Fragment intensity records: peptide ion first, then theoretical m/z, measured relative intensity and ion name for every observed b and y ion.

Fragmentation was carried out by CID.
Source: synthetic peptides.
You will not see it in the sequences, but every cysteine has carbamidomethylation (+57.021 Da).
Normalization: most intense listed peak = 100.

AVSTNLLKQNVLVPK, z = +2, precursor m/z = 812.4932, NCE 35
-----
244.17, 21 (y2)
258.14, 1 (b3)
343.23, 8 (y3)
359.19, 2 (b4)
399.25, 2 (y7++)
414.25, 1 (b8++)
456.32, 10 (y4)
463.30, 1 (y8++)
473.24, 2 (b5)
478.28, 3 (b9++)
535.30, 15 (b10++)
555.39, 4 (y5)
576.38, 6 (y10++)
584.84, 17 (b11++)
586.32, 9 (b6)
633.40, 4 (y11++)
641.38, 10 (b12++)
669.43, 7 (y6)
699.40, 13 (b7)
727.44, 18 (y13++)
739.44, 4 (b14++)
776.97, 4 (y14++)
797.49, 24 (y7)
827.50, 4 (b8)
925.58, 18 (y8)
955.56, 5 (b9)
1038.67, 12 (y9)
1069.60, 7 (b10)
1151.75, 6 (y10)
1168.67, 10 (b11)
1265.79, 6 (y11)
1281.75, 11 (b12)
1366.84, 1 (y12)
1380.82, 100 (b13)
1453.87, 1 (y13)
1477.87, 2 (b14)
-----

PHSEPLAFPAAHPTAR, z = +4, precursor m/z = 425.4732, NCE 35
-----
174.11, 1 (y3++)
175.12, 1 (y1)
194.44, 1 (y5+++)
218.12, 1 (y6+++)
222.63, 2 (y4++)
226.10, 1 (b4++)
235.12, 1 (b2)
246.16, 1 (y2)
274.15, 38 (y8+++)
274.63, 38 (b5++)
291.16, 1 (y5++)
322.15, 2 (b3)
323.18, 22 (y9+++)
326.68, 1 (y6++)
331.17, 26 (b6++)
346.85, 12 (y10+++)
347.20, 12 (y3)
362.20, 3 (y7++)
366.69, 27 (b7++)
384.55, 1 (y11+++)
410.72, 100 (y8++)
416.90, 20 (y12+++)
419.21, 4 (b12+++)
440.22, 43 (b8++)
444.26, 1 (y4)
451.19, 3 (b4)
451.56, 3 (b13+++)
484.26, 28 (y9++)
488.75, 1 (b9++)
508.92, 1 (b15+++)
519.78, 53 (y10++)
524.27, 2 (b10++)
548.25, 9 (b5)
559.79, 1 (b11++)
576.32, 2 (y11++)
581.32, 2 (y5)
624.85, 1 (y12++)
628.31, 1 (b12++)
661.33, 10 (b6)
676.84, 1 (b13++)
723.39, 1 (y7)
727.36, 1 (b14++)
732.37, 19 (b7)
820.44, 1 (y8)
879.44, 3 (b8)
-----

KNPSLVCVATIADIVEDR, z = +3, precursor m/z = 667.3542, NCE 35
-----
210.10, 1 (y3++)
214.12, 1 (b4++)
243.15, 2 (b2)
290.15, 13 (y2)
316.17, 1 (y5++)
320.19, 1 (b6++)
340.20, 3 (b3)
400.21, 6 (b7++)
409.21, 6 (y7++)
419.19, 50 (y3)
427.23, 2 (b4)
449.74, 5 (b8++)
465.75, 7 (y8++)
485.26, 14 (b9++)
516.27, 9 (y9++)
518.26, 53 (y4)
535.79, 9 (b10++)
540.31, 6 (b5)
592.33, 75 (b11++)
601.32, 7 (y11++)
627.85, 75 (b12++)
631.34, 25 (y5)
639.38, 88 (b6)
681.34, 3 (y12++)
685.36, 18 (b13++)
730.87, 2 (y13++)
741.90, 66 (b14++)
746.37, 72 (y6)
791.44, 71 (b15++)
799.41, 14 (b7)
817.41, 100 (y7)
855.96, 23 (b16++)
879.46, 4 (y16++)
898.48, 14 (b8)
913.47, 19 (b17++)
930.49, 12 (y8)
936.48, 3 (y17++)
969.52, 8 (b9)
1031.54, 15 (y9)
1070.57, 4 (b10)
1102.57, 4 (y10)
1183.65, 3 (b11)
1201.64, 1 (y11)
1361.67, 1 (y12)
1369.71, 1 (b13)
1482.80, 1 (b14)
-----